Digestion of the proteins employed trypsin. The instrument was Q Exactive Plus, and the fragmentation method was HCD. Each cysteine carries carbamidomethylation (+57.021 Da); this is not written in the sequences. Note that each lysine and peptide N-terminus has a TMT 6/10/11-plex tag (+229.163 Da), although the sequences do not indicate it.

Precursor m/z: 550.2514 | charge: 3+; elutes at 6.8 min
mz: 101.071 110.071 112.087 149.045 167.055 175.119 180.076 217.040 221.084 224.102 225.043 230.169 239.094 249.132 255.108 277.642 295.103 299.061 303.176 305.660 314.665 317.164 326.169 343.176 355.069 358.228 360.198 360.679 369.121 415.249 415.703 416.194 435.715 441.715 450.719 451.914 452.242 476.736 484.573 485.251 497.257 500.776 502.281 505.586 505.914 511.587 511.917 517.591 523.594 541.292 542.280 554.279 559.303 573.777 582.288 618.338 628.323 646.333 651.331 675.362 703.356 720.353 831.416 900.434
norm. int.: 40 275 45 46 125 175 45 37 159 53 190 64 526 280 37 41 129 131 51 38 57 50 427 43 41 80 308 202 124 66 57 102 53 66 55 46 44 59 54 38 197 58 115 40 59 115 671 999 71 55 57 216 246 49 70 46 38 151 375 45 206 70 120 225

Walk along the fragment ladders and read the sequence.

The precursor sits at m/z 550.2514 with charge 3+, so the neutral mass is 1647.732 Da.

y series, reading in from the C-terminus, initial value water plus a proton (19.018):
y1 175.119: +156.101 = R
y2 303.176: +128.057 = Q
y3 360.198: +57.022 = G
y4 497.257: +137.059 = H
y5 554.279: +57.022 = G
y6 651.331: +97.052 = P
Taking the last y ion from MH+ leaves 997.41 = an unresolved gap

The b ladder begins at 1.007 (a proton) and is read from the N-terminus:
b1 358.228: +357.221 = Q with the terminal +229.16
b2 415.249: +57.021 = G
b3 502.281: +87.032 = S
b4 559.303: +57.022 = G
b5 646.333: +87.030 = S
b6 703.356: +57.023 = G
b7 831.416: +128.060 = Q

The complement of y 651.331 lies 167.00 from b 831.416: S(+79.97)

We match the spectrum to QGSGSGQS[Phospho]PGHGQR, calculated mass 1647.732 Da.

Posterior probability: 0.99
Annotation:
517.591,prec-H3PO4^3
326.169,y6^2
651.331,y6
360.198,y3
249.132,y4^2
110.071,immonium H
559.303,b4
900.434,b8-H3PO4
554.279,y5
703.356,b6
360.679,y7-H3PO4^2
497.257,y4
175.119,y1
646.333,b5
831.416,b7
502.281,b3
358.228,b1
720.353,y7-H3PO4
415.249,b2
230.169,cleaved tag
542.280,b4-NH3
541.292,b4-H2O
303.176,y2
618.338,a5
675.362,a6
112.087,immonium R-NH3
343.176,y3-NH3
277.642,y5^2
101.071,immonium Q
628.323,b5-H2O
485.251,b3-NH3